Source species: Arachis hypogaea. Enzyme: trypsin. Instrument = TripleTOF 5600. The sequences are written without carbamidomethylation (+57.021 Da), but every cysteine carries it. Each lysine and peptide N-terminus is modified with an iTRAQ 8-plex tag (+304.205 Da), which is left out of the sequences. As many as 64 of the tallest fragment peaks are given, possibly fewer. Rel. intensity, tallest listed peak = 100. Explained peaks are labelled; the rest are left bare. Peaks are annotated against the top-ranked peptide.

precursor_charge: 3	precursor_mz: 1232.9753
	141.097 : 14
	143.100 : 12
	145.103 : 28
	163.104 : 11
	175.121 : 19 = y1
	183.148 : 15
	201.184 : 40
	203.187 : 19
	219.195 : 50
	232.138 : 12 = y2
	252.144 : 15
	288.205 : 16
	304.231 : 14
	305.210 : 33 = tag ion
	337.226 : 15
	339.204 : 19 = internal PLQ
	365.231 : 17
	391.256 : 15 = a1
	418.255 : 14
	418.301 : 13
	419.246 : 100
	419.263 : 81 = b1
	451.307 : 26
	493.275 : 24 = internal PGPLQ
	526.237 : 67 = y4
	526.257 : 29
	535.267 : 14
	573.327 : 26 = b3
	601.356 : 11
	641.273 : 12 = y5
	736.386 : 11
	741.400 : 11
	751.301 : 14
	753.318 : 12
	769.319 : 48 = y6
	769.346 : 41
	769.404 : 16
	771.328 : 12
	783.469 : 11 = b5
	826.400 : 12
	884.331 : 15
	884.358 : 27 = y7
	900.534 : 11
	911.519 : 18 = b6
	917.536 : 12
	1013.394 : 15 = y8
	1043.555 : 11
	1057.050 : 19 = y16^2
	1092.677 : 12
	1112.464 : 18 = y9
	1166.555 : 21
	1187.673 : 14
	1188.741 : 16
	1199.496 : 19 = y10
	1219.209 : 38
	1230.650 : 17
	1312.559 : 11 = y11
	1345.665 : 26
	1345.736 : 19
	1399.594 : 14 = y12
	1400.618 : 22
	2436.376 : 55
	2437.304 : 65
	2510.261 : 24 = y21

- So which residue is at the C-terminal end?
  Arginine (R)

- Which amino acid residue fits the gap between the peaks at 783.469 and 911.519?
  Observed 128.050, residue mass 128.059, matched to glutamine (Q).

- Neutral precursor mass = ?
  Computed: 3695.904 Da. Method: (m/z − 1.00728) × 3.

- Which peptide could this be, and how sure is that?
  NPGPLQFEGPGADAKPISLSVEDQDYMGR
Confidence: 0.99

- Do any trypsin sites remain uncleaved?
  The peptide contains none.

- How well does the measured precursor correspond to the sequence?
  The m/z should be 1232.9644 in theory, so the error is +8.8 ppm.

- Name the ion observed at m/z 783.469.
  The ion b5 gives the peak at m/z 783.469; it corresponds to the first 5 residues (NPGPL), charge 1+.